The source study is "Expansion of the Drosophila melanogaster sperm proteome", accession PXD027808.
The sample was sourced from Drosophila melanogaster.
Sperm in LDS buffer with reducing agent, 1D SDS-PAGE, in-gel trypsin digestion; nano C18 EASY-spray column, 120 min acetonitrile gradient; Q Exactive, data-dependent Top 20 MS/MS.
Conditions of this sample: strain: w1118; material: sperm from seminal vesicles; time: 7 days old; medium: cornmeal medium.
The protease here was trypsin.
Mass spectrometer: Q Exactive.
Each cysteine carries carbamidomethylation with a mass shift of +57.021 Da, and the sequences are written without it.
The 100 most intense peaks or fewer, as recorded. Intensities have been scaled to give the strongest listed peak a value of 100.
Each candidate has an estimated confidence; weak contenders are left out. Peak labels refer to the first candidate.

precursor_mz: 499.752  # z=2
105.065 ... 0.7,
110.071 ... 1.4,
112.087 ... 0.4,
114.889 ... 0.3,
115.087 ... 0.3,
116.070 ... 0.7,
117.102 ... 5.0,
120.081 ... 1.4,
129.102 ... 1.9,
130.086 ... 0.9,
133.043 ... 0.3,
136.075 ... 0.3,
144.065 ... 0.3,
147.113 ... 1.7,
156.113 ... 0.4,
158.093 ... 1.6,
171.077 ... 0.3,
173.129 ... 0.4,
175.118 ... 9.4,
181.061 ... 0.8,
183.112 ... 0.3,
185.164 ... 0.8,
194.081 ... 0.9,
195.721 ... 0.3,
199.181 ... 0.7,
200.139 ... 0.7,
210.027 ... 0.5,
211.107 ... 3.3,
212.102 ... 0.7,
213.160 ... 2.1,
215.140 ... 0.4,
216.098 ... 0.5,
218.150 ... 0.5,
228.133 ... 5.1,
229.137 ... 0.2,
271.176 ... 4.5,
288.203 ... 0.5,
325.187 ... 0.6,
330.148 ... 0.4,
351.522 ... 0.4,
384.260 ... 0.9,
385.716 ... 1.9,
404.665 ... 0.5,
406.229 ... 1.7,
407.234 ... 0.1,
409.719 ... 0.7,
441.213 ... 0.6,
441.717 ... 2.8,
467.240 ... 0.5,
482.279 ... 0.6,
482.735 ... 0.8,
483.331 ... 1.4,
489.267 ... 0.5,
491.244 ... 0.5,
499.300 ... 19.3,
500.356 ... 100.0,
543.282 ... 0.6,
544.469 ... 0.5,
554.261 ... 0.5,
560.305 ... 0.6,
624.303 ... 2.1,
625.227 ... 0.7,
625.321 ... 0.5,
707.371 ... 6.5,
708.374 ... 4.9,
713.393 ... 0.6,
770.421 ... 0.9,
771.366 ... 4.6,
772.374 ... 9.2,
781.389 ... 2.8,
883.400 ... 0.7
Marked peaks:
707.371 → y7-CH4SO
228.133 → b2
708.374 → y7-CH4SO isotope
771.366 → y7
211.107 → b2-NH3
624.303 → y6
129.102 → y1-H2O
147.113 → y1
406.229 → y4
120.081 → imm. F
130.086 → y1-NH3
200.139 → a2
560.305 → y6-CH4SO
441.213 → y8-H2O 2+
218.150 → y2
491.244 → p-NH3 2+
489.267 → y5-CH4SO
229.137 → b2 isotope
407.234 → y4 isotope
Proposed peptide: VQFAM(+15.99)TSAK, 99%
Modified residues: oxidation on M5
Theoretical neutral mass: 997.4903 Da
Bonds covered: 5 of 8
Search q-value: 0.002
Source protein: Pyruvate kinase (Pykl2, Q9VQH0)
Position in protein: 475-483
Residues the ladder does not order: V1-Q2, A4-M5, T6-S7